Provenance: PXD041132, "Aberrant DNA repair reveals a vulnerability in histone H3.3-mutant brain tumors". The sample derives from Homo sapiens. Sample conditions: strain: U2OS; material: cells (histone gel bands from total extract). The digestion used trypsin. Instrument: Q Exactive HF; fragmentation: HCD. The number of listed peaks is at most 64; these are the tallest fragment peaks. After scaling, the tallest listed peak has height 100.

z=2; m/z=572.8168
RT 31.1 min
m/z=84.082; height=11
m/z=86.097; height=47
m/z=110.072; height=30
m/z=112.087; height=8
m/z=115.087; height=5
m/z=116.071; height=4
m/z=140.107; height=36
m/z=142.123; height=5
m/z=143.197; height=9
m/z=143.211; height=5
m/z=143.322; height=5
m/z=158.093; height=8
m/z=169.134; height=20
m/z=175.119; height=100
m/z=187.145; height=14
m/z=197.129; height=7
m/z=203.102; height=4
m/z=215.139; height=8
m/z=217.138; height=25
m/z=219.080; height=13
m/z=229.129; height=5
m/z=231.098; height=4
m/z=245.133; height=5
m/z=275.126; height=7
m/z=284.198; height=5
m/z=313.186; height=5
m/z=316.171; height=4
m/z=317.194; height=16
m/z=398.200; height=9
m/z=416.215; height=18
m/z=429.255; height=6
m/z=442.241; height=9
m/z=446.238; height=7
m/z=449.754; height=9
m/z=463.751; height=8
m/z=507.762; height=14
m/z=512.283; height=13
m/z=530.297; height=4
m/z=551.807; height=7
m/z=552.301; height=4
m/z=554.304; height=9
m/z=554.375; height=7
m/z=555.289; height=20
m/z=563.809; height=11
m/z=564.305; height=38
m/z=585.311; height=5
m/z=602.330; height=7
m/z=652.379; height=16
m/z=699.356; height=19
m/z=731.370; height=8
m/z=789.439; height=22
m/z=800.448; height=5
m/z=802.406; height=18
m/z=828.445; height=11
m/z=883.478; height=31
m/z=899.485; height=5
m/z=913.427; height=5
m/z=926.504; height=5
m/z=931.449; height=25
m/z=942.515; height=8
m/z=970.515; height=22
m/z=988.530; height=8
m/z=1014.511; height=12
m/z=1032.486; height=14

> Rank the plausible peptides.
LMK[Propionyl]NREAAR
Probability correct: 0.90

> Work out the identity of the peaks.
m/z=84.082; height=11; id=unassigned
m/z=86.097; height=47; id=Imm-L/I
m/z=110.072; height=30; id=unassigned
m/z=112.087; height=8; id=Imm-R-NH3
m/z=115.087; height=5; id=unassigned
m/z=116.071; height=4; id=unassigned
m/z=140.107; height=36; id=unassigned
m/z=142.123; height=5; id=unassigned
m/z=143.197; height=9; id=unassigned
m/z=143.211; height=5; id=unassigned
m/z=143.322; height=5; id=unassigned
m/z=158.093; height=8; id=y1-NH3
m/z=169.134; height=20; id=unassigned
m/z=175.119; height=100; id=y1
m/z=187.145; height=14; id=unassigned
m/z=197.129; height=7; id=unassigned
m/z=203.102; height=4; id=unassigned
m/z=215.139; height=8; id=unassigned
m/z=217.138; height=25; id=a2
m/z=219.080; height=13; id=unassigned
m/z=229.129; height=5; id=y2-NH3
m/z=231.098; height=4; id=unassigned
m/z=245.133; height=5; id=b2
m/z=275.126; height=7; id=unassigned
m/z=284.198; height=5; id=unassigned
m/z=313.186; height=5; id=unassigned
m/z=316.171; height=4; id=int. MK[Propionyl]
m/z=317.194; height=16; id=y3
m/z=398.200; height=9; id=unassigned
m/z=416.215; height=18; id=unassigned
m/z=429.255; height=6; id=b3
m/z=442.241; height=9; id=y7-NH3²⁺
m/z=446.238; height=7; id=y4
m/z=449.754; height=9; id=unassigned
m/z=463.751; height=8; id=unassigned
m/z=507.762; height=14; id=y8-NH3²⁺
m/z=512.283; height=13; id=unassigned
m/z=530.297; height=4; id=unassigned
m/z=551.807; height=7; id=unassigned
m/z=552.301; height=4; id=unassigned
m/z=554.304; height=9; id=unassigned
m/z=554.375; height=7; id=unassigned
m/z=555.289; height=20; id=unassigned
m/z=563.809; height=11; id=p-H2O²⁺
m/z=564.305; height=38; id=p-NH3²⁺
m/z=585.311; height=5; id=y5-NH3
m/z=602.330; height=7; id=unassigned
m/z=652.379; height=16; id=unassigned
m/z=699.356; height=19; id=y6-NH3
m/z=731.370; height=8; id=unassigned
m/z=789.439; height=22; id=unassigned
m/z=800.448; height=5; id=a6
m/z=802.406; height=18; id=unassigned
m/z=828.445; height=11; id=b6
m/z=883.478; height=31; id=y7-NH3
m/z=899.485; height=5; id=b7
m/z=913.427; height=5; id=unassigned
m/z=926.504; height=5; id=unassigned
m/z=931.449; height=25; id=unassigned
m/z=942.515; height=8; id=unassigned
m/z=970.515; height=22; id=b8
m/z=988.530; height=8; id=unassigned
m/z=1014.511; height=12; id=y8-NH3
m/z=1032.486; height=14; id=unassigned

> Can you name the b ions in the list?
b2, b3, b6, b7 and b8.